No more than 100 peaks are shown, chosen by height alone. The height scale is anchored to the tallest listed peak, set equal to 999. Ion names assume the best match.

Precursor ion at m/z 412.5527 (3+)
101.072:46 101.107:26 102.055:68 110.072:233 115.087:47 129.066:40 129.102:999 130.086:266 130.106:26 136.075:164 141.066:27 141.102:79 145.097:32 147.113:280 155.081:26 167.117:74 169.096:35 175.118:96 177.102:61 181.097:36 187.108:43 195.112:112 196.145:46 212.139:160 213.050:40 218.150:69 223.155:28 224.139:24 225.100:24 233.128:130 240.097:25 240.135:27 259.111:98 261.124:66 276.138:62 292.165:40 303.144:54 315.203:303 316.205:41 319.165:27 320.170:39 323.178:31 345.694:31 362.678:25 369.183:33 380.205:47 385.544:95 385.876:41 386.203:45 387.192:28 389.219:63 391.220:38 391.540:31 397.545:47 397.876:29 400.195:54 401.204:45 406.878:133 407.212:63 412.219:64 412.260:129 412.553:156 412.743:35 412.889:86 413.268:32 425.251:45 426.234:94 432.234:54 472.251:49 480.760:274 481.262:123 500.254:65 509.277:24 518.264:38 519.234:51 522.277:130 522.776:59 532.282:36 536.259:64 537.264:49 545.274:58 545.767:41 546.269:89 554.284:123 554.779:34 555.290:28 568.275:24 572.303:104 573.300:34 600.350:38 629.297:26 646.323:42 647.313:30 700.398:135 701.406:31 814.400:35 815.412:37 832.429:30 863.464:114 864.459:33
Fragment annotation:
- immonium Q, 101.072
- a1, 101.107
- immonium E, 102.055
- y1-H2O, 129.102
- y1-NH3, 130.086
- y1-H2O 13C, 130.106
- immonium Y, 136.075
- y1, 147.113
- b2-CH4SO, 212.139
- y2, 218.150
- b2-NH3, 259.111
- b2, 276.138
- y3, 315.203
- y3 13C, 316.205
- KEQ internal, 386.203
- PYK internal, 389.219
- p-CH4SO(3+), 391.220
- p-NH3(3+), 406.878
- p-NH3(3+) 13C, 407.212
- p(3+), 412.553
- p(3+) 13C, 412.889
- y4-H2O, 425.251
- y4-NH3, 426.234
- y7(2+), 432.234
- y8-NH3(2+), 472.251
- y8(2+), 480.760
- y8(2+) 13C, 481.262
- PYKE internal, 518.264
- y9-CH4SO(2+), 522.277
- y9-CH4SO(2+) 13C, 522.776
- b4, 536.259
- b9(2+), 545.274
- y9-NH3(2+), 545.767
- y9(2+), 554.284
- y5, 572.303
- b5-CH4SO, 600.350
- PYKEQ internal, 646.323
- y6, 700.398
- y6 13C, 701.406
- y7, 863.464
Top candidate: KM[+15.9949]PYKEQPAK
Probability: 0.99
Elemental formula: C55H90N14O16S | Precursor error: -1.4 ppm | Explained intensity: 62% | Cleavages seen: 8 of 9 | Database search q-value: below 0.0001 | Species: Mus musculus | Observed mass: 1234.636 Da

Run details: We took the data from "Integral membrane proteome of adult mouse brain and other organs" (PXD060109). Sample organism: Mus musculus. Recorded for this sample: genotype: wild type; material: lung; extract: integral membrane fraction (carbonate-extracted); time: adult. Protease: trypsin.